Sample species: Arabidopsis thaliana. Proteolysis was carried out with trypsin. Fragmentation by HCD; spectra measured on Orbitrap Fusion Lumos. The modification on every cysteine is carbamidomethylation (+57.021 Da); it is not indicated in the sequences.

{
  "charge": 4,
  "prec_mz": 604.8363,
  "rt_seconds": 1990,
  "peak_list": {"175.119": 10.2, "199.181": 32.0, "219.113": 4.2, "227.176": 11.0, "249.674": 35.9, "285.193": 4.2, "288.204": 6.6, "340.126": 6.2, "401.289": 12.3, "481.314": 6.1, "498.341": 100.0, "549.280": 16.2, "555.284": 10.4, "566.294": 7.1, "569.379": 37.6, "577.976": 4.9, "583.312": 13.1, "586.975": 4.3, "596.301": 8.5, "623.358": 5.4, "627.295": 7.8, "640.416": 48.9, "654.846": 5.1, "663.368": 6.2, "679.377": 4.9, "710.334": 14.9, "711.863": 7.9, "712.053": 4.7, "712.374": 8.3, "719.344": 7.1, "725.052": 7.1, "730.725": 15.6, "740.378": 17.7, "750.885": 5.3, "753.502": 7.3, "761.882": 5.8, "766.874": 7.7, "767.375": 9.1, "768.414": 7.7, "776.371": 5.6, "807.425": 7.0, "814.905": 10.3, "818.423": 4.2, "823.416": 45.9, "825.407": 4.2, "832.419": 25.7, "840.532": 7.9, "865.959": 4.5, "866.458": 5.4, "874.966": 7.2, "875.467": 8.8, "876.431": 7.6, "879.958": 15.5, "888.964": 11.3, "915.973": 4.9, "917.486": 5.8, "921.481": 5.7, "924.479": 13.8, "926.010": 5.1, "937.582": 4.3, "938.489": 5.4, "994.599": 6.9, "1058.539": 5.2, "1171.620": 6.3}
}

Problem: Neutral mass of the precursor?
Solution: The expression (m/z − 1.00728) × 4 evaluates to 2415.316 Da.

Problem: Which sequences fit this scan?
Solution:
- IISDHIQNHIHNGPSLAAPLIR - near certain, 99%

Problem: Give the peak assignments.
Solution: 175.119 is y(1), 199.181 is a(2), 227.176 is b(2), 249.674 is y(4)++, 285.193 is y(5)++, 288.204 is y(2), 340.126 is internal SDH, 401.289 is y(3), 481.314 is y(4)-NH3, 498.341 is y(4), 555.284 is b(15)+++, 566.294 is b(5), 569.379 is y(5), 623.358 is y(12)++, 640.416 is y(6), 654.846 is b(11)++, 663.368 is y(18)+++, 679.377 is b(6), 711.863 is b(12)++, 730.725 is y(20)+++, 740.378 is b(13)++, 753.502 is y(7), 768.414 is y(21)+++, 823.416 is b(15)-H2O++, 832.419 is b(15)++, 840.532 is y(8), 879.958 is b(16)-H2O++, 888.964 is b(16)++, 915.973 is b(17)-NH3++, 921.481 is b(8), 924.479 is b(17)++, 937.582 is y(9), 994.599 is y(10), 1058.539 is b(9), 1171.620 is b(10)

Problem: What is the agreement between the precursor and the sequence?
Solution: The mass error is +1.1 ppm, as the calculated m/z is 604.8357.

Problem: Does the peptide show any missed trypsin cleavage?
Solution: It has none.

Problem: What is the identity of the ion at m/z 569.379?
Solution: For m/z 569.379, the assignment is y(5): the last 5 residues (APLIR), charge 1+.